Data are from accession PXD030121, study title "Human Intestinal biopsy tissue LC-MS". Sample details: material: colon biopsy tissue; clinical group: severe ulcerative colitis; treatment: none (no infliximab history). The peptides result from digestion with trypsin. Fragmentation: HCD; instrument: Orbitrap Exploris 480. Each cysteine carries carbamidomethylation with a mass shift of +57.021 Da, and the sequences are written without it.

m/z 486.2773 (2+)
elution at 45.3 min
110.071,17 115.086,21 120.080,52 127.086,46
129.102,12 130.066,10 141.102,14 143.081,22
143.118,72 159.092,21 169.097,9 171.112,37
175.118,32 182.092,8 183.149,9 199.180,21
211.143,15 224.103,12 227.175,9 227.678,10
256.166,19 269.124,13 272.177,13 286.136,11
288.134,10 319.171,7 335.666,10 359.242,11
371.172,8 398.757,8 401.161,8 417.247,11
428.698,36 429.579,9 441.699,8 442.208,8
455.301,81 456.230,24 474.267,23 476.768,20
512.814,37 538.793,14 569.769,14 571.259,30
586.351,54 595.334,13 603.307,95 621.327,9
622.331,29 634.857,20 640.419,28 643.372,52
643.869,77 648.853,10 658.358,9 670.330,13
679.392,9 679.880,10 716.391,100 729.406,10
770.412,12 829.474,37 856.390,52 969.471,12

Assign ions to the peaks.
175.118 is y1 +R, 359.242 is y3 +AL, 474.267 is y4 +D, 603.307 is y5 +E, 716.391 is y6 +L, 829.474 is y7 +L, 143.081 is b2 +AA, 256.166 is b3 +L, 115.086 is a2

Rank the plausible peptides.
AALLEDALR (99%)